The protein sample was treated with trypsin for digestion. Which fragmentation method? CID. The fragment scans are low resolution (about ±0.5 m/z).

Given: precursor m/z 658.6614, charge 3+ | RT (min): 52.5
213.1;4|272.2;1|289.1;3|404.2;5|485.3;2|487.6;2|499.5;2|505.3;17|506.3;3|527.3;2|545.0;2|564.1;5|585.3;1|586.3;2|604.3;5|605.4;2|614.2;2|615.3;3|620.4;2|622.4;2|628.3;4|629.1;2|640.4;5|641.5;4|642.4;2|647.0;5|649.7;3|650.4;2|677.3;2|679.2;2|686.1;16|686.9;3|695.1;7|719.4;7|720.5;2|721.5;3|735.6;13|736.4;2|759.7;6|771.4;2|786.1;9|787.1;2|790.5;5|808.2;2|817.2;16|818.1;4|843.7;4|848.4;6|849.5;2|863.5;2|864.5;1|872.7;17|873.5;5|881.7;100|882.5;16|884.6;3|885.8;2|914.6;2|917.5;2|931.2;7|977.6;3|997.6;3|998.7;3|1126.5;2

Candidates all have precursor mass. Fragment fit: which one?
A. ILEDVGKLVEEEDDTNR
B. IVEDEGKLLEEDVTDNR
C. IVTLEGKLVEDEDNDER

B - IVEDEGKLLEEDVTDNR.

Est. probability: 0.99
Ion assignments: y2 (289.1); y3 (404.2); y4 (505.3); y5 (604.3); y6 (719.4); y7 (848.4); y12(2+) (695.1); y14(2+) (817.2); y15(2+) (881.7); b2 (213.1); b7 (771.4); b8 (884.6); b9 (997.6); b10(2+) (564.1); b11(2+) (628.3); b13(2+) (735.6); b14(2+) (786.1); y15-18(2+) (872.7); b12(2+) or y12-18(2+) (686.1); y4 iso1 (506.3); y5 iso1 (605.4); y6 iso1 (720.5); y7 iso1 (849.5); b9 iso1 (998.7)